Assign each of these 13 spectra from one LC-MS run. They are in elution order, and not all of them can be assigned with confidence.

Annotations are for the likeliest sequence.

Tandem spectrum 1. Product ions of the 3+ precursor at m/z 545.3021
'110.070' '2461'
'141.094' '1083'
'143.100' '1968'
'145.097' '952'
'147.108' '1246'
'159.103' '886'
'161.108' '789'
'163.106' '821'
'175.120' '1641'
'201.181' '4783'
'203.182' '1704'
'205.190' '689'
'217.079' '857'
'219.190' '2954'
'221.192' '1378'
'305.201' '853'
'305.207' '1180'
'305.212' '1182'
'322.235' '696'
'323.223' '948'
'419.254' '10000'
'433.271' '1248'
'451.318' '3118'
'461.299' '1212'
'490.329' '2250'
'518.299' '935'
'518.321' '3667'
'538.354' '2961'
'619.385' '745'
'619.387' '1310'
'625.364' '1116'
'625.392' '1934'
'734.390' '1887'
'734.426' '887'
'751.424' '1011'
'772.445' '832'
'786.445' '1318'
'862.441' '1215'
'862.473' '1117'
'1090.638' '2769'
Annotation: 451.318: y1+ +K[+304.2054] | 538.354: y2+ +S | 625.392: y3+ +S | 772.445: y4+ +F | 419.254: b1+ +[+304.2054]-N | 518.321: b2+ +V | 734.390: b4+ +TD | 862.473: b5+ +Q | 490.329: a2+ | 305.212: cleaved tag
Candidate peptides:
- [+304.2054]-NVTDQFSSK[+304.2054]: probable, 95%
Modified residues: an iTRAQ 8-plex tag on the N-terminus and an iTRAQ 8-plex tag on K9
Share of listed intensity explained: 41%
Backbone bonds with an ion: 7 of 8

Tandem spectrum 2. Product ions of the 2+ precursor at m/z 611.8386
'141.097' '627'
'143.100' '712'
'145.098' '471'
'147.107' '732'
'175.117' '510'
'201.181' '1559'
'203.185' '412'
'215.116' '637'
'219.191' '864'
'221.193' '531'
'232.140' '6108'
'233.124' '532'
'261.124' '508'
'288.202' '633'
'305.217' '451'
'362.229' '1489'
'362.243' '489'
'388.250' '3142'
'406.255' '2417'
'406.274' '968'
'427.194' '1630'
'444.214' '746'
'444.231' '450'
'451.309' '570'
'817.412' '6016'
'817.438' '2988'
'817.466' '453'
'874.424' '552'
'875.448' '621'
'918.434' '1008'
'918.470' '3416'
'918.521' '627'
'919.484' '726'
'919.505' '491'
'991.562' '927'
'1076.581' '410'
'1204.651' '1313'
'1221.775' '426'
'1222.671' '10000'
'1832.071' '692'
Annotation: 175.117: y1+ +R | 232.140: y2+ +G | 444.214: y4+ +PD | 817.412: y7+ +PYL | 406.255: b1+ +[+304.2054]-T
Candidate peptides:
- [+304.2054]-TPYLPDGR: likely, 70%

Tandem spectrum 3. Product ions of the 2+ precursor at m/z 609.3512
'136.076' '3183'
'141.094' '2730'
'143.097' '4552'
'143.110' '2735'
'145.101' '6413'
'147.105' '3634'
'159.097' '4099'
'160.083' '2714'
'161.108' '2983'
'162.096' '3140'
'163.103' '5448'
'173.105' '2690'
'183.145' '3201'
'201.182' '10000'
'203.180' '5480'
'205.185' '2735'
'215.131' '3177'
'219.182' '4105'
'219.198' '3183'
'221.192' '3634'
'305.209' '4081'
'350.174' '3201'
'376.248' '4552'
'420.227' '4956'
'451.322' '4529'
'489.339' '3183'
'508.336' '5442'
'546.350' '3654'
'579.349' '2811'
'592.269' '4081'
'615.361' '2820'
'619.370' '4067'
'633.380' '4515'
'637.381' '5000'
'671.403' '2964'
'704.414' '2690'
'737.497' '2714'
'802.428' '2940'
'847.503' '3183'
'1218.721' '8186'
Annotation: no ion series assigned
Candidate peptides: unknown

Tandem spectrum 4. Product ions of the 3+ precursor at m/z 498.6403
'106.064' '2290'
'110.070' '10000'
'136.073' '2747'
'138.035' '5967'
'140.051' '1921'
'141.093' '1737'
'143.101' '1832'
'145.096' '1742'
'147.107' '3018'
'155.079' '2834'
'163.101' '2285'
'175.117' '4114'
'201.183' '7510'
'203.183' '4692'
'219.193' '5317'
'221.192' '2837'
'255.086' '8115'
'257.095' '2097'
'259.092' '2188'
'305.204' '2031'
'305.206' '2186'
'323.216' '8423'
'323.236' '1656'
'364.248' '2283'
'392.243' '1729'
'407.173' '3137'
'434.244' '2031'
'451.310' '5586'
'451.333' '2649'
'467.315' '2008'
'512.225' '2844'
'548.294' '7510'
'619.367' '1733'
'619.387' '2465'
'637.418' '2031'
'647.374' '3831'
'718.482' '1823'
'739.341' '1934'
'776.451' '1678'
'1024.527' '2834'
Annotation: 451.310: y1+ +K[+304.2054] | 718.482: y4+ +PGL
Candidate peptides:
- [+304.2054]-QEGRPGLK[+304.2054] isolated at M+1: possible, 40%

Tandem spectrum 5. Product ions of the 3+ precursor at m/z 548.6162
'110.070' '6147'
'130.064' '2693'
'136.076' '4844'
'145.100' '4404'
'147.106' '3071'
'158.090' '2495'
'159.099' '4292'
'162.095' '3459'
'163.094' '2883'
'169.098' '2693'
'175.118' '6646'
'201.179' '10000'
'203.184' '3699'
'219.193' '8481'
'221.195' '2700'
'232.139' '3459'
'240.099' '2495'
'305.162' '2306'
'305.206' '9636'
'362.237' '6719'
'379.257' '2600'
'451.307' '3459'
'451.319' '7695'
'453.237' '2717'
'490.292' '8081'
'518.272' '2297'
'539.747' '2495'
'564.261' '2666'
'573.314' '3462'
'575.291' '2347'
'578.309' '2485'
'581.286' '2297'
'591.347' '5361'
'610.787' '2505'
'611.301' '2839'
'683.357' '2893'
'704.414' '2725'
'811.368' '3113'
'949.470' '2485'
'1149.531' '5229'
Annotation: 175.118: y1+ +R | 581.286: y4+ +QMF | 811.368: y6+ +TE | 362.237: b1+ +[+304.2054]-G | 490.292: b2+ +Q | 591.347: b3+ +T | 704.414: b4+ +L | 158.090: y1-NH3+ | 305.162: y2-NH3+ | 564.261: y4-NH3+
Candidate peptides:
- [+304.2054]-GQTLETEQMFR: probable, 95%
Modified residues: an iTRAQ 8-plex tag on the N-terminus
Share of listed intensity explained: 26%
Backbone bonds with an ion: 7 of 10

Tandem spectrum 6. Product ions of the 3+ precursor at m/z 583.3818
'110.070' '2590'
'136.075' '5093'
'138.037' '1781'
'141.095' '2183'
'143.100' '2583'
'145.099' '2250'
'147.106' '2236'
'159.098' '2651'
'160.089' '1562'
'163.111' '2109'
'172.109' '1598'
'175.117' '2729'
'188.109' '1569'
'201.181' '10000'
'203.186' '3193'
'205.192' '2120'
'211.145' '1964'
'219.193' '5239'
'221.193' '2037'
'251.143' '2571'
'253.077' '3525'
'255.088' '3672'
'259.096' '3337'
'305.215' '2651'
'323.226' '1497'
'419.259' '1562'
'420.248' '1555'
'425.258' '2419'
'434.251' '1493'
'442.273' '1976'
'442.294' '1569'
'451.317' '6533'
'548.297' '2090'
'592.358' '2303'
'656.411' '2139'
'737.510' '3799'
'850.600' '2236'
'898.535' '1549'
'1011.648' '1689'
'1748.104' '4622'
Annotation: 175.117: y1+ +R | 442.273: y4+ +PLG | 656.411: y6+ +TI | 898.535: y8+ +LE | 737.510: b1+ +[+304.2054]-K[+304.2054] | 850.600: b2+ +I | 425.258: y4-NH3+
Candidate peptides:
- [+304.2054]-K[+304.2054]ILETIPLGR: likely, 70%

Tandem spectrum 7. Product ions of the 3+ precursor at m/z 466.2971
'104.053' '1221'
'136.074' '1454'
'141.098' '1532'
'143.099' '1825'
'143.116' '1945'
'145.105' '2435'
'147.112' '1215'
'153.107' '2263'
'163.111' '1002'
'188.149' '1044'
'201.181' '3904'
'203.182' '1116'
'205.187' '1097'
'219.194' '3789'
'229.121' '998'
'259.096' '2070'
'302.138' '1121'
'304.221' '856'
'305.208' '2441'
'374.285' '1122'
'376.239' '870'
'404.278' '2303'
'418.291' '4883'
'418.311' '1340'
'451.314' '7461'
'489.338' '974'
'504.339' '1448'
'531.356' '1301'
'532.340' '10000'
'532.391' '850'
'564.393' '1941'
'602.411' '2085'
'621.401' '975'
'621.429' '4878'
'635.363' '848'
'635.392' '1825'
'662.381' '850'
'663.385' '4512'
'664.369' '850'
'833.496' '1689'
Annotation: 451.314: y1+ +K[+304.2054] | 564.393: y2+ +I | 621.429: y3+ +G | 418.291: b1+ +[+304.2054]-L | 532.340: b2+ +N | 663.385: b3+ +M | 833.496: b5+ +IG | 504.339: a2+ | 635.392: a3+ | 104.053: M immonium
Candidate peptides:
- [+304.2054]-LNMIGIK[+304.2054]: probable, 90%
Modified residues: an iTRAQ 8-plex tag on the N-terminus and an iTRAQ 8-plex tag on K7
Share of listed intensity explained: 46%
Backbone bonds with an ion: 6 of 6

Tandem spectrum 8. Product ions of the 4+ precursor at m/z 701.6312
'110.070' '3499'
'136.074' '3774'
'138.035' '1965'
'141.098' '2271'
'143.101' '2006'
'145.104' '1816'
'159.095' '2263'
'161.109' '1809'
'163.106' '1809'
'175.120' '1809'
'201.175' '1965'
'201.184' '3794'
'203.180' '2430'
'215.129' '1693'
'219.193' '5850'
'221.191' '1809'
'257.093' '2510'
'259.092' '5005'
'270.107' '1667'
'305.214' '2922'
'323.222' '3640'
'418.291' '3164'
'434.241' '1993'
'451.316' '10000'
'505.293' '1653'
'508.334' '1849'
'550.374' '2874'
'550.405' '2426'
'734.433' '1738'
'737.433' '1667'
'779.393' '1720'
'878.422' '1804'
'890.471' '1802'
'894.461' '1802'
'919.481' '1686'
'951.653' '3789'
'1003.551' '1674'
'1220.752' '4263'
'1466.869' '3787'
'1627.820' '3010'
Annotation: 451.316: y1+ +K[+304.2054] | 1003.551: b7+ | 1627.820: b13+ | 878.422: b14++ +Q | 110.070: H immonium | 305.214: cleaved tag
Candidate peptides:
- [+304.2054]-ADAEQALLHMDGAQIDGNVVK[+304.2054]: unlikely, 25%

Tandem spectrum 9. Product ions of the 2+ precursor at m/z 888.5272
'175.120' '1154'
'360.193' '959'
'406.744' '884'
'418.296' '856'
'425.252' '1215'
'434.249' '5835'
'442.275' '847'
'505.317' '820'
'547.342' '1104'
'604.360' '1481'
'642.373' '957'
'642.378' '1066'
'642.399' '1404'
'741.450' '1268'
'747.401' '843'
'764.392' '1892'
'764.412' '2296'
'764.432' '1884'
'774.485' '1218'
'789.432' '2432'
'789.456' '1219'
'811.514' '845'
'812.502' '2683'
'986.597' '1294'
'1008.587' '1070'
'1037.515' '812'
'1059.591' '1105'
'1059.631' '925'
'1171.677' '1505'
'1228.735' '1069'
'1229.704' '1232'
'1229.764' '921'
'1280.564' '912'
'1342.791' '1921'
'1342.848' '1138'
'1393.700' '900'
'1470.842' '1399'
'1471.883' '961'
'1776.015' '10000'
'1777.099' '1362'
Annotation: 175.120: y1+ +R | 442.275: y4+ +PLG | 1059.591: y10+ | 1229.704: y12+ +GI | 1342.791: y13+ +L | 434.249: b1+ +[+304.2054]-E | 547.342: b2+ +L | 604.360: b3+ +G | 425.252: y4-NH3+
Candidate peptides:
- [+304.2054]-ELGIGIVAYNPLGR: likely, 80%

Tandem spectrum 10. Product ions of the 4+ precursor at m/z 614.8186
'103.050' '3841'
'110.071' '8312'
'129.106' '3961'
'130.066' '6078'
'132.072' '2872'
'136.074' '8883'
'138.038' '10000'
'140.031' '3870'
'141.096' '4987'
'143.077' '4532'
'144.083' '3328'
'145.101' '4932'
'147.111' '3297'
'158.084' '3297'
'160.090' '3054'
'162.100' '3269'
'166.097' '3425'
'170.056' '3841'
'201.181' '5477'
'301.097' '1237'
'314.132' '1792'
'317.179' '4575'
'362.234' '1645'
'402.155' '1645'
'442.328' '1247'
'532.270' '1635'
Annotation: no ion series assigned
Candidate peptides: unknown

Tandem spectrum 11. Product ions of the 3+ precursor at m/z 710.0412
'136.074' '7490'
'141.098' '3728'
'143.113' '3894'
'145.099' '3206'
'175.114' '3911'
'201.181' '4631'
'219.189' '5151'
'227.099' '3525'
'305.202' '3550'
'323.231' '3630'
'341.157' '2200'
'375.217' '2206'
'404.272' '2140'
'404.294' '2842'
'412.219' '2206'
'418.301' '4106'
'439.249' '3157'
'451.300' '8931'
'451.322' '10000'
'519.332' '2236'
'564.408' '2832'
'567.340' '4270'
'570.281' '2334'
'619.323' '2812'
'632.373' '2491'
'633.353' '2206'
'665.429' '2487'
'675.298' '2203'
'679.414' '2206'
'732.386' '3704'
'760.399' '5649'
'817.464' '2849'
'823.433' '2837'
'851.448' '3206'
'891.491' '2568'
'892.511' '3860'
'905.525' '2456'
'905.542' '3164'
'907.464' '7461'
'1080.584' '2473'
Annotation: no ion series assigned
Candidate peptides: unknown

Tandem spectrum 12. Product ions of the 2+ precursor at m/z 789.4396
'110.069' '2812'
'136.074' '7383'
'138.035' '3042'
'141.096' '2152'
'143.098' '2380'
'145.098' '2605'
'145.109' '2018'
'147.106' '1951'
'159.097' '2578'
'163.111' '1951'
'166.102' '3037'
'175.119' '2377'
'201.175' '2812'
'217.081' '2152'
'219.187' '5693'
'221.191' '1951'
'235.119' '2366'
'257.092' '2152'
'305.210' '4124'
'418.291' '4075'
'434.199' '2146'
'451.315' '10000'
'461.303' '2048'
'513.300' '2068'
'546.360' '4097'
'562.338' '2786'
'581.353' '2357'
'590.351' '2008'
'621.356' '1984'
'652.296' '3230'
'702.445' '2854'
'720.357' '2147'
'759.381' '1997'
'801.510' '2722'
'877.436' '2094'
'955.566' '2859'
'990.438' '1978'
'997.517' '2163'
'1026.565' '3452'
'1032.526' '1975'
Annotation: no ion series assigned
Candidate peptides: none found

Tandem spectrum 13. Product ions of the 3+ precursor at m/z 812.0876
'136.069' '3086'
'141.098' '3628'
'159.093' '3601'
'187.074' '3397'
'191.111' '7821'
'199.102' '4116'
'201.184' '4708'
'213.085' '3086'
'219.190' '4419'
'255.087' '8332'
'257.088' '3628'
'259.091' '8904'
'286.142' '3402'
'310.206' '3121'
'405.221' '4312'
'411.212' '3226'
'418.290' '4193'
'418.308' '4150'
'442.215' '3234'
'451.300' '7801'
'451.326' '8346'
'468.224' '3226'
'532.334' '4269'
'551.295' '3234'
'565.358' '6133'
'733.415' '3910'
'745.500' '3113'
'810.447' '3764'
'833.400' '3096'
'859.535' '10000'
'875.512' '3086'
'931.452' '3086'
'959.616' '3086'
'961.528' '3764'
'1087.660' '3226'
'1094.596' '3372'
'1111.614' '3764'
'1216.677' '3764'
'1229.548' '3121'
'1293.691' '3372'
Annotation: no ion series assigned
Candidate peptides: none found

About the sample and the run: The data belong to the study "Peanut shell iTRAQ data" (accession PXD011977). The sample is from Arachis hypogaea. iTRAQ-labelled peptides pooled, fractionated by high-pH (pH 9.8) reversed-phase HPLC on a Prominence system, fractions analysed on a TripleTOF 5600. The sample: run type: fraction series; material: shell; extract: high-pH reversed-phase peptide fraction; itraq channels: mixed treatment conditions. Proteolytic enzyme: trypsin. Spectrometer: TripleTOF 5600.